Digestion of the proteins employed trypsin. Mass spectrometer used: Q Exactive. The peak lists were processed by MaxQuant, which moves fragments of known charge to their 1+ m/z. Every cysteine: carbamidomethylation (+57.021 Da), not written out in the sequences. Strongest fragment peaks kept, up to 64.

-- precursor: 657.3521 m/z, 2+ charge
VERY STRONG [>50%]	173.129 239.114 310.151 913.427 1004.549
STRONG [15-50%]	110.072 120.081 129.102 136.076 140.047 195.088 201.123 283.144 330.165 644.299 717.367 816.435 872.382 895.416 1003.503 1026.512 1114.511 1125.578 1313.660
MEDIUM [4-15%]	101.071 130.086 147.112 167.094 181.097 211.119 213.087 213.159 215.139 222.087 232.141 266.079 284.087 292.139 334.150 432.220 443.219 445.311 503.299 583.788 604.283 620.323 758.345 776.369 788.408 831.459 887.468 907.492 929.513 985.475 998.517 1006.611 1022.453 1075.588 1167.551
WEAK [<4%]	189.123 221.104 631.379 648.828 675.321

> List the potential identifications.
THAPPGGASHIVLG
Match probability: 99%

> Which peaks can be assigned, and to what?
[(310.151, "b3"), (239.114, "b2"), (1004.549, "y11"), (913.427, "b10"), (1026.512, "b11"), (1125.578, "b12"), (110.072, "imm H"), (895.416, "b10-H2O"), (1075.588, "y12"), (292.139, "b3-H2O"), (998.517, "a11"), (776.369, "b9"), (211.119, "a2"), (213.159, "internal IV"), (907.492, "y10"), (221.104, "b2-H2O"), (189.123, "y2")]

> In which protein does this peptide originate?
Microtubule-associated protein Jupiter (NEMVEDRAFT_v1g246076, A7SLR0), residues 167 to 180.

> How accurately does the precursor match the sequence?
Expected m/z 657.3517; deviation +0.7 ppm.

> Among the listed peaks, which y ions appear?
y2, y10, y11 and y12.

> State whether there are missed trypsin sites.
No site was missed.